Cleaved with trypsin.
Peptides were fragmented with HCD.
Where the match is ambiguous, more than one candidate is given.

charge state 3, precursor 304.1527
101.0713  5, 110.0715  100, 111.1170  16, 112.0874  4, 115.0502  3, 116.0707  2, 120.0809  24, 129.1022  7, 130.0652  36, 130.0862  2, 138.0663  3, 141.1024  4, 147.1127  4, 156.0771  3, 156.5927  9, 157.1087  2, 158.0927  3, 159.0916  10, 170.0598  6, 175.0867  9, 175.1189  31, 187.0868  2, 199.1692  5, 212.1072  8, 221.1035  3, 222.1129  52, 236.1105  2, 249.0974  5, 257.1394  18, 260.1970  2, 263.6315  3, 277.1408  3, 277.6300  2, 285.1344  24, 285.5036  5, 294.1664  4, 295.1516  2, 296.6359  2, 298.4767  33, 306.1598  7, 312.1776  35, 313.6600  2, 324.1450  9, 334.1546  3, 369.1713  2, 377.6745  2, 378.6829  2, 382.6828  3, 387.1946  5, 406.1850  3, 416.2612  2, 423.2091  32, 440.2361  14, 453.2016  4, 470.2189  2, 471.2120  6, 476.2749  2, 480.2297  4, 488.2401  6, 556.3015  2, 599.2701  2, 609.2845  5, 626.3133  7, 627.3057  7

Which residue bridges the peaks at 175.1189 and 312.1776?
The peaks are 137.0587 apart, matching histidine (H) with residue mass 137.0589.

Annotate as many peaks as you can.
175.1189 = y1 +R, 312.1776 = y2 +H, 156.5927 = y2 2+, 440.2361 = y3 +Q, 626.3133 = y4 +W, 313.6600 = y4 2+, 387.1946 = y5 2+ +F, 285.1344 = b2 +HF, 471.2120 = b3 +W, 236.1105 = b3 2+, 599.2701 = b4 +Q, 157.1087 = y1-H2O, 158.0927 = y1-NH3, 294.1664 = y2-H2O, 295.1516 = y2-NH3, 423.2091 = y3-NH3, 212.1072 = y3-NH3 2+, 609.2845 = y4-NH3, 378.6829 = y5-NH3 2+, 453.2016 = b3-H2O, 257.1394 = a2, 298.4767 = precursor-NH3 3+, 306.1598 = internal FW-CO, 334.1546 = internal FW, 101.0713 = immonium Q, 110.0715 = immonium H, 112.0874 = immonium R-NH3, 120.0809 = immonium F, 159.0916 = immonium W

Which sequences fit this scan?
1) HFWQHR, 0.95

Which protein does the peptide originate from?
Splicing factor 3B subunit 1 (SF3B1, O75533), residues 817 to 822.

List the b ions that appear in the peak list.
b2, b3 and b4.